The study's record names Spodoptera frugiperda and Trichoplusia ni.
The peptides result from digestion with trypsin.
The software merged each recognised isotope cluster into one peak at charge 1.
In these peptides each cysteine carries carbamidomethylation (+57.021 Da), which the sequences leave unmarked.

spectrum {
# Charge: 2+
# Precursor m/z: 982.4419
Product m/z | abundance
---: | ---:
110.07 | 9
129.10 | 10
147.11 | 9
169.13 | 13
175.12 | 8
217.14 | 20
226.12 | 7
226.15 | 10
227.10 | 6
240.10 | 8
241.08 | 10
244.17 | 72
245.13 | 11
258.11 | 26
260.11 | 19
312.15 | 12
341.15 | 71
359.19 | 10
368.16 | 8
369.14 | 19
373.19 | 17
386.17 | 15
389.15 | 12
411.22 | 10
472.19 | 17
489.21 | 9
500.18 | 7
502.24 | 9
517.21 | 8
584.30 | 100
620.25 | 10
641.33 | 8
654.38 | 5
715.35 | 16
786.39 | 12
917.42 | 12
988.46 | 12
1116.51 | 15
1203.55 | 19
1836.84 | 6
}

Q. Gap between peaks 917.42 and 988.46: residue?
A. Measured gap 71.04 versus residue mass 71.04: a match to alanine (A).

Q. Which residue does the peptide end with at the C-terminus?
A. Lysine, i.e. K.

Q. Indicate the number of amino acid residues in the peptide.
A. The peptide has 18 residues.

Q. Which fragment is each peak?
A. 129.10 [y1-H2O], 147.11 [y1], 217.14 [a2], 226.12 [PQ internal], 226.15 [y2-H2O], 240.10 [QE-H2O internal], 244.17 [y2], 245.13 [b2], 258.11 [QE internal], 260.11 [MQ internal], 341.15 [PQD internal], 359.19 [y3], 368.16 [QEQ-H2O internal], 373.19 [b3], 386.17 [QEQ internal], 389.15 [MQE internal], 472.19 [MPQD internal], 502.24 [b4], 517.21 [MQEQ internal], 584.30 [y5], 715.35 [y6], 786.39 [y7], 917.42 [y8], 988.46 [y9], 1116.51 [y11], 1203.55 [y12]

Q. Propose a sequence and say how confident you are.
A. IMQEQMSGAAMAMPQDPK - near certain